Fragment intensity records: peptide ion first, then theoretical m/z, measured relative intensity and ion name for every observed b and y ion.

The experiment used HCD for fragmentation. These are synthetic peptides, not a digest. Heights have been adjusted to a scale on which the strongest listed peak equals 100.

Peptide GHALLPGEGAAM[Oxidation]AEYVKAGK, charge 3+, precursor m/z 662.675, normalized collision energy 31
147.113|11 "y1"
195.088|56 "b2"
204.134|18 "y2"
266.125|50 "b3"
275.171|24 "y3"
295.176|3 "b6 2+"
333.203|3 "y6 2+"
379.209|55 "b4"
388.208|6 "b8 2+"
403.266|23 "y4"
416.719|27 "b9 2+"
433.243|4 "y8 2+"
452.238|21 "b10 2+"
487.756|13 "b11 2+"
492.293|76 "b5"
502.335|13 "y5"
506.760|15 "y9 2+"
542.279|17 "y10 2+"
561.274|9 "b12 2+"
577.797|5 "y11 2+"
596.793|3 "b13 2+"
606.308|9 "y12 2+"
646.367|6 "b7"
661.314|5 "b14 2+"
665.398|24 "y6"
670.829|3 "y13 2+"
699.340|4 "y14 2+"
747.867|100 "y15 2+"
775.410|8 "b8"
794.441|26 "y7"
804.409|20 "y16 2+"
832.431|21 "b9"
865.478|36 "y8"
896.469|7 "y18 2+"
903.468|14 "b10"
974.505|11 "b11"
1012.513|17 "y9"
1083.550|14 "y10"
1211.609|4 "y12"
1397.673|3 "y14"
1494.726|5 "y15"

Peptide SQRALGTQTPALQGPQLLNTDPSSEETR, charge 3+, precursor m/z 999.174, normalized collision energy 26
175.119|5 "y1"
216.098|2 "b2"
276.167|8 "y2"
372.199|4 "b3"
403.188|3 "y7 2+"
405.209|7 "y3"
443.236|5 "b4"
472.251|4 "b9 2+"
520.778|3 "b10 2+"
534.252|6 "y4"
556.320|23 "b5"
612.838|9 "b12 2+"
613.342|11 "b6"
676.868|9 "b13 2+"
705.378|12 "b14 2+"
708.316|3 "y6"
714.389|7 "b7"
753.905|3 "b15 2+"
793.886|27 "y14 2+"
805.369|100 "y7"
817.934|16 "b16 2+"
822.397|19 "y15 2+"
842.448|17 "b8"
874.476|31 "b17 2+"
886.427|8 "y16 2+"
920.396|23 "y8"
931.018|12 "b18 2+"
942.969|3 "y17 2+"
943.496|64 "b9"
988.040|4 "b19 2+"
1021.443|23 "y9"
1027.013|20 "y19 2+"
1038.563|4 "b20 2+"
1077.537|5 "y20 2+"
1096.077|3 "b21 2+"
1111.585|17 "b11"
1135.486|60 "y10"
1224.670|26 "b12"
1248.570|42 "y11"
1352.728|38 "b13"
1361.654|12 "y12"
1409.750|21 "b14"
1586.766|10 "y14"
1643.787|16 "y15"
1771.846|2 "y16"

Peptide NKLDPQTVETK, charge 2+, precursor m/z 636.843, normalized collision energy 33
147.113|20 "y1"
243.145|24 "b2"
248.160|21 "y2"
356.229|28 "b3"
377.203|16 "y3"
471.256|27 "b4"
476.271|3 "y4"
577.319|12 "y5"
579.822|14 "y10 2+"
802.430|100 "y7"
896.484|4 "b8"
917.457|45 "y8"
1025.526|4 "b9"
1030.542|47 "y9"

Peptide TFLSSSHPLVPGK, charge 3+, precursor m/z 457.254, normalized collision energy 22
147.113|1 "y1"
204.134|1 "y2"
249.123|26 "b2"
301.187|16 "y3"
305.700|3 "y6 2+"
362.207|3 "b3"
374.229|1 "y7 2+"
380.685|1 "b7 2+"
400.255|1 "y4"
417.745|1 "y8 2+"
449.239|1 "b4"
461.261|6 "y9 2+"
504.777|35 "y10 2+"
513.340|1 "y5"
535.287|1 "b10 2+"
561.319|100 "y11 2+"
610.392|6 "y6"
634.854|7 "y12 2+"
747.451|1 "y7"
760.362|1 "b7"
834.483|1 "y8"
921.515|1 "y9"
1008.547|1 "y10"
1069.568|1 "b10"

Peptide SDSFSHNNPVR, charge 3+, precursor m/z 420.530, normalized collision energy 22
175.119|4 "y1"
186.124|4 "y3 2+"
203.066|26 "b2"
274.187|1 "y2"
290.098|3 "b3"
368.696|8 "y6 2+"
371.240|11 "y3"
412.212|25 "y7 2+"
485.283|4 "y4"
485.746|14 "y8 2+"
529.262|100 "y9 2+"
586.776|24 "y10 2+"
599.326|7 "y5"
736.385|3 "y6"
823.417|6 "y7"

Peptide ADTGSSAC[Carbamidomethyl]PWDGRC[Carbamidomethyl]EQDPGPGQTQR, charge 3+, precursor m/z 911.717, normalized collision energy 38
175.119|5 "y1"
187.071|4 "b2"
303.178|2 "y2"
404.225|2 "y3"
420.720|2 "y8 2+"
589.305|2 "y5"
686.358|6 "y6"
743.379|4 "y7"
793.360|19 "y14 2+"
840.432|100 "y8"
850.874|8 "y15 2+"
955.459|2 "y9"
992.440|9 "y17 2+"
1072.455|4 "y18 2+"
1372.591|2 "y12"

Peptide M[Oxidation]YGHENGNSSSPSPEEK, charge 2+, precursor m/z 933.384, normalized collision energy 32
276.155|32 "y2"
502.251|100 "y4"
505.186|13 "b4"
589.283|11 "y5"
634.229|14 "b5"
686.336|68 "y6"
748.272|8 "b6"
749.824|13 "y14 2+"
773.368|28 "y7"
778.335|36 "y15 2+"
860.400|9 "y8"
947.432|10 "y9"
1061.475|9 "y10"
1118.496|12 "y11"
1180.432|14 "b11"
1232.539|39 "y12"
1361.582|26 "y13"
1364.517|13 "b13"

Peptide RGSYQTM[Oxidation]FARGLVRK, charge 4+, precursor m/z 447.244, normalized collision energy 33
147.113|19 "y1"
214.130|23 "b2"
296.646|4 "b5 2+"
301.162|100 "b3"
303.214|2 "y2"
347.169|3 "b6 2+"
364.748|5 "y6 2+"
398.897|4 "y10 3+"
400.267|25 "y7 2+"
402.282|6 "y3"
464.225|97 "b4"
473.801|91 "y8 2+"
547.319|46 "y9 2+"
572.388|9 "y5"
592.284|29 "b5"
597.842|57 "y10 2+"
661.872|6 "y11 2+"
693.331|4 "b6"

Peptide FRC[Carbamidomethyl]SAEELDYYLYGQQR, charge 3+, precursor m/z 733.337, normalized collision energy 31
175.119|7 "y1"
303.178|7 "y2"
304.177|3 "b2"
326.164|4 "y5 2+"
376.163|1 "b6 2+"
382.706|1 "y6 2+"
431.236|7 "y3"
440.685|7 "b7 2+"
464.207|1 "b3"
488.258|61 "y4"
497.227|4 "b8 2+"
551.240|1 "b4"
554.740|17 "b9 2+"
622.277|8 "b5"
636.272|9 "b10 2+"
651.321|100 "y5"
717.803|2 "b11 2+"
751.319|14 "b6"
764.405|58 "y6"
880.362|23 "b7"
927.468|34 "y7"
993.446|7 "b8"
1090.532|11 "y8"
1108.473|48 "b9"
1205.559|9 "y9"
1271.536|21 "b10"
1434.599|9 "b11"
1547.683|3 "b12"

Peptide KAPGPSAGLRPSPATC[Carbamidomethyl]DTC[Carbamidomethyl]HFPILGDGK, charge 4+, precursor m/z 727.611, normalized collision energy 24
147.113|4 "y1"
200.139|37 "b2"
204.134|29 "y2"
319.161|2 "y3"
376.183|7 "y4"
468.275|3 "b10 2+"
489.267|4 "y5"
492.269|9 "y9 2+"
572.284|3 "y10 2+"
622.808|13 "y11 2+"
687.991|15 "b20 3+"
699.404|34 "y7"
737.014|19 "b21 3+"
767.037|3 "y21 3+"
819.727|3 "y23 3+"
832.415|10 "b17 2+"
844.754|3 "b24 3+"
846.472|7 "y8"
852.077|12 "y24 3+"
871.085|11 "y25 3+"
902.104|16 "b26 3+"
903.435|100 "y26 3+"
927.115|22 "y27 3+"
962.954|6 "b19 2+"

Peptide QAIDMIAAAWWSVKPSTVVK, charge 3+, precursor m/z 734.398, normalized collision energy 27
147.113|11 "y1"
173.128|1 "y3 2+"
200.103|26 "b2"
246.181|7 "y2"
313.187|18 "b3"
379.742|2 "y7 2+"
428.214|4 "b4"
472.792|3 "y9 2+"
559.254|4 "b5"
565.832|9 "y10 2+"
630.382|22 "y6"
658.872|13 "y11 2+"
694.390|17 "y12 2+"
729.909|32 "y13 2+"
758.477|11 "y7"
765.427|100 "y14 2+"
821.969|54 "y15 2+"
857.545|4 "y8"
887.490|23 "y16 2+"
944.578|19 "y9"
945.003|45 "y17 2+"
1001.545|30 "y18 2+"
1037.064|6 "y19 2+"
1130.657|14 "y10"
1316.736|6 "y11"

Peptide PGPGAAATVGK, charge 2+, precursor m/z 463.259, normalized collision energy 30
147.113|4 "y1"
155.081|25 "b2"
204.134|15 "y2"
252.134|1 "b3"
303.203|5 "y3"
309.156|3 "b4"
380.193|5 "b5"
386.222|100 "y9 2+"
404.250|6 "y4"
414.732|9 "y10 2+"
451.230|6 "b6"
475.287|7 "y5"
522.267|3 "b7"
546.325|12 "y6"
617.362|9 "y7"
623.315|3 "b8"
674.383|28 "y8"
722.383|1 "b9"
771.436|25 "y9"
779.405|1 "b10"
828.457|42 "y10"

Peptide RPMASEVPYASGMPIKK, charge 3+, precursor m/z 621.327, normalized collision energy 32
147.113|7 "y1"
254.161|1 "b2"
275.208|9 "y2"
336.660|4 "b6 2+"
337.207|1 "y6 2+"
380.723|4 "y7 2+"
385.202|1 "b3"
386.195|10 "b7 2+"
388.292|1 "y3"
416.241|3 "y8 2+"
434.721|13 "b8 2+"
456.239|4 "b4"
485.345|26 "y4"
497.773|2 "y9 2+"
516.253|4 "b9 2+"
543.271|5 "b5"
546.299|46 "y10 2+"
551.771|3 "b10 2+"
595.287|1 "b11 2+"
595.834|1 "y11 2+"
616.385|3 "y5"
623.798|1 "b12 2+"
672.313|100 "b6"
673.407|8 "y6"
760.439|33 "y7"
771.382|100 "b7"
831.476|41 "y8"
868.435|1 "b8"
994.539|21 "y9"
1031.498|7 "b9"
1091.592|26 "y10"
1102.535|2 "b10"
1189.567|1 "b11"
1246.589|1 "b12"
1377.629|1 "b13"